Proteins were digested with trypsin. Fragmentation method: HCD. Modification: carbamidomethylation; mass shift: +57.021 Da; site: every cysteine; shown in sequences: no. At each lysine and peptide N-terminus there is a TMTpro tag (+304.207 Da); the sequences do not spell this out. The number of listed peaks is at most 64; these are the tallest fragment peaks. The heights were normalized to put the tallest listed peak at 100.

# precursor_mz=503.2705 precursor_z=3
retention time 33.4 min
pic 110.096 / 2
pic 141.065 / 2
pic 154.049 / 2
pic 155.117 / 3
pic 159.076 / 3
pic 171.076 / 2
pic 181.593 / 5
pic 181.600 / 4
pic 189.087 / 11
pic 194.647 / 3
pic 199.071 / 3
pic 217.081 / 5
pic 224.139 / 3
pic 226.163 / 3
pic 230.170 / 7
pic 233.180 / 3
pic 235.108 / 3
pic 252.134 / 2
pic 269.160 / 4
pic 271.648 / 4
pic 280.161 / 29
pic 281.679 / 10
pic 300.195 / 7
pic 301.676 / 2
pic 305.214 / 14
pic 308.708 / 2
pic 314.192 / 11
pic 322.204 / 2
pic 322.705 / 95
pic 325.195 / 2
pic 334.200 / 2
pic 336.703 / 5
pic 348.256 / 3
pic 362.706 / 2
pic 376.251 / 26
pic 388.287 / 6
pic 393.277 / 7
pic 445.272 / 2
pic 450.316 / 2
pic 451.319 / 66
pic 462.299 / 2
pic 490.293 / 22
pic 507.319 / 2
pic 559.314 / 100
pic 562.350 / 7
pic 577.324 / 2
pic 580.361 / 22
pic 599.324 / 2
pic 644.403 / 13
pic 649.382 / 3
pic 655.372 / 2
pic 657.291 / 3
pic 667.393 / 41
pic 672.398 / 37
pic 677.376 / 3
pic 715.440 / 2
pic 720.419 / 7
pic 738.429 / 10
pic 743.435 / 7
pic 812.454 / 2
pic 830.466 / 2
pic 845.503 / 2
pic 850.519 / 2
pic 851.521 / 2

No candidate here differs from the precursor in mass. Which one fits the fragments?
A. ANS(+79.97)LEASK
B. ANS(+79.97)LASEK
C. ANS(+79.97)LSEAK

Result: B, ANS(+79.97)LASEK.

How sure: very strong
Labelled peaks:
141.065,internal AS-H2O
159.076,internal AS
189.087,internal SE-CO
199.071,internal SE-H2O
217.081,internal SE
226.163,y1++
281.679,y2-H2O++
305.214,tag ion
325.195,y3-H2O++
334.200,y3++
348.256,a1
376.251,b1
451.319,y1
462.299,a2
490.293,b2
559.314,b3-H3PO4
562.350,y2-H2O
580.361,y2
649.382,y3-H2O
657.291,b3
667.393,y3
672.398,b4-H3PO4
720.419,y4-H2O
738.429,y4
743.435,b5-H3PO4
830.466,b6-H3PO4
851.521,y5